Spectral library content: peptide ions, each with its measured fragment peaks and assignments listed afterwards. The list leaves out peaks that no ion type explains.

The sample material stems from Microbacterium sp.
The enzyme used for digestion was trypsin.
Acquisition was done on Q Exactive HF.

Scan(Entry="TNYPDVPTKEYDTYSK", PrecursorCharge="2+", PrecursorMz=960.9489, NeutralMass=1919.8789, data=[(136.076, 19, "imm Y"), (147.113, 8, "y1"), (185.092, 3, "internal-PD-CO"), (188.103, 4, "a2"), (198.088, 3, "b2-H2O"), (199.072, 4, "b2-NH3"), (213.087, 24, "internal-PD"), (216.098, 100, "b2"), (216.132, 5, "y2-H2O"), (234.145, 23, "y2"), (312.156, 16, "internal-PDV"), (327.203, 6, "internal-PTK"), (351.166, 3, "a3"), (376.151, 9, "internal-YPD"), (379.161, 19, "b3"), (397.209, 5, "y3"), (475.220, 5, "internal-YPDV"), (498.256, 14, "y4"), (574.216, 3, "b5-NH3"), (591.241, 3, "b5"), (613.285, 3, "y5"), (662.315, 5, "a6"), (673.286, 4, "b6-NH3"), (690.310, 7, "b6"), (734.338, 5, "internal-PTKEYD"), (771.869, 3, "y13(2+)"), (776.344, 5, "y6"), (905.389, 5, "y7"), (1213.574, 4, "y10-H2O"), (1214.578, 6, "y10-H2O iso1"), (1231.586, 35, "y10"), (1330.655, 6, "y11"), (1445.681, 3, "y12"), (1525.714, 6, "y13-NH3"), (1542.743, 13, "y13")])
Confidence in the match: 99%

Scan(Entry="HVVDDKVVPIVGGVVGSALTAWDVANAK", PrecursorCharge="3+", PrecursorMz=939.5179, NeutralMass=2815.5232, data=[(209.140, 74, "a2"), (211.144, 55, "internal-PI"), (214.118, 12, "internal-VGG"), (218.150, 11, "y2"), (228.171, 8, "internal-KV"), (237.135, 90, "b2"), (310.213, 34, "internal-VPI"), (313.187, 11, "internal-VGGV"), (315.167, 12, "y3-NH3"), (318.193, 11, "b3-H2O"), (332.194, 24, "y3"), (336.202, 15, "b3"), (367.234, 8, "internal-PIVG"), (403.230, 34, "y4"), (424.255, 9, "internal-PIVGG"), (451.229, 14, "b4"), (502.298, 33, "y5"), (523.326, 22, "internal-PIVGGV"), (566.257, 15, "b5"), (617.323, 26, "y6"), (658.379, 14, "b13(2+)"), (694.355, 12, "b6"), (707.907, 10, "b14(2+)"), (775.411, 15, "b7-H2O"), (793.421, 24, "b7"), (803.406, 40, "y7"), (874.447, 37, "y8"), (892.490, 71, "b8"), (975.492, 69, "y9"), (1088.574, 53, "y10"), (1102.620, 12, "b10"), (1159.618, 28, "y11"), (1201.696, 15, "b11"), (1246.644, 29, "y12"), (1258.707, 7, "b12"), (1285.655, 7, "y13-H2O"), (1303.667, 100, "y13"), (1402.735, 58, "y14"), (1414.808, 13, "b14"), (1615.852, 18, "y17")])
Confidence in the match: 99%

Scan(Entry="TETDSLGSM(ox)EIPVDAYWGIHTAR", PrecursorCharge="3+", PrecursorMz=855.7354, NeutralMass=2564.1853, data=[(197.128, 7, "internal-PV"), (201.123, 3, "internal-SL"), (203.102, 37, "a2"), (213.087, 6, "b2-H2O"), (217.082, 6, "internal-TD"), (231.097, 40, "b2"), (235.074, 4, "internal-SM(ox)"), (246.155, 5, "y2"), (277.085, 10, "internal-M(ox)E"), (286.103, 9, "internal-TDS-H2O"), (292.095, 5, "internal-GSM(ox)"), (304.113, 9, "internal-TDS"), (312.154, 17, "internal-PVD"), (314.135, 3, "b3-H2O"), (332.144, 6, "b3"), (347.203, 8, "y3"), (364.116, 9, "internal-SM(ox)E"), (383.193, 8, "internal-PVDA"), (421.138, 22, "internal-GSM(ox)E"), (429.162, 4, "b4-H2O"), (447.173, 4, "b4"), (484.262, 16, "y4"), (546.252, 3, "internal-PVDAY"), (597.348, 4, "y5"), (629.275, 6, "b6-H2O"), (647.294, 5, "b6"), (654.367, 27, "y6"), (693.350, 3, "y12(2+)"), (840.445, 21, "y7"), (1003.507, 12, "y8"), (1049.408, 4, "b10-H2O"), (1074.547, 17, "y9"), (1180.498, 3, "b11"), (1189.575, 19, "y10"), (1288.631, 5, "y11"), (1368.679, 5, "y12-NH3"), (1385.696, 100, "y12"), (1498.775, 3, "y13")])
Confidence in the match: 99%